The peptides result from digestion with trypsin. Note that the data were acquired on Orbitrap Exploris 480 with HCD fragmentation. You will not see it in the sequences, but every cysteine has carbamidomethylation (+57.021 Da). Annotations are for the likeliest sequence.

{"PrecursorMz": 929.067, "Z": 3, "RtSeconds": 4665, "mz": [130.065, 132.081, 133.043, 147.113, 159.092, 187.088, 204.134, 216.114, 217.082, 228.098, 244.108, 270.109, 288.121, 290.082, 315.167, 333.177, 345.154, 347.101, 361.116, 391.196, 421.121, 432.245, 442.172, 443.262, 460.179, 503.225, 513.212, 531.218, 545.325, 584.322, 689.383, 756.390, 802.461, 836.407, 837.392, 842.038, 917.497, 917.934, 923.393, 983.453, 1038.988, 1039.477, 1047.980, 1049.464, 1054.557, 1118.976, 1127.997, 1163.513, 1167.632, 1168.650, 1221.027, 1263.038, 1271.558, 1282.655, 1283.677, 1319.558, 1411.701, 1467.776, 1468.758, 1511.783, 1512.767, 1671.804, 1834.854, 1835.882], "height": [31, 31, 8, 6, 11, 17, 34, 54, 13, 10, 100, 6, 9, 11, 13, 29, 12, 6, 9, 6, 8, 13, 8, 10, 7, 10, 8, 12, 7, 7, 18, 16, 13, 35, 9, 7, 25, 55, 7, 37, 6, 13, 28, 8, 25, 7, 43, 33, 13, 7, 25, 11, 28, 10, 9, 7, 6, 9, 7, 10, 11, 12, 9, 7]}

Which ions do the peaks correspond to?
147.113 is y1, 204.134 is y2, 333.177 is y3, 432.245 is y4, 545.325 is y5, 689.383 is y7, 802.461 is y8, 917.497 is y9, 1054.557 is y10, 1167.632 is y11, 584.322 is y11^2+, 1282.655 is y12, 1511.783 is y14, 756.390 is y14^2+, 1671.804 is y15, 836.407 is y15^2+, 1834.854 is y16, 917.934 is y16^2+, 983.453 is y17^2+, 1047.980 is y18^2+, 1127.997 is y19^2+, 1163.513 is y20^2+, 1221.027 is y21^2+, 1271.558 is y22^2+, 244.108 is b2, 345.154 is b3, 460.179 is b4, 531.218 is b5, 315.167 is y3-H2O, 1038.988 is y18-H2O^2+, 1039.477 is y18-NH3^2+, 1118.976 is y19-H2O^2+, 1263.038 is y22-NH3^2+, 442.172 is b4-H2O, 513.212 is b5-H2O, 216.114 is a2, 503.225 is a5, 923.393 is precursor-NH3^3+, 217.082 is int TD, 270.109 is int TDA-H2O, 288.121 is int TDA, 290.082 is int CE, 347.101 is int DAC, 361.116 is int ACE, 421.121 is int CEM, 133.043 is C(cam) immonium, 159.092 is W immonium

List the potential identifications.
GWTDACEMYCTQDLHDLGSLVEGK, probability 99%

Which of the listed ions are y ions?
y1, y2, y3, y4, y5, y7, y8, y9, y10, y11, y12, y14, y15, y16, y17, y18, y19, y20, y21 and y22.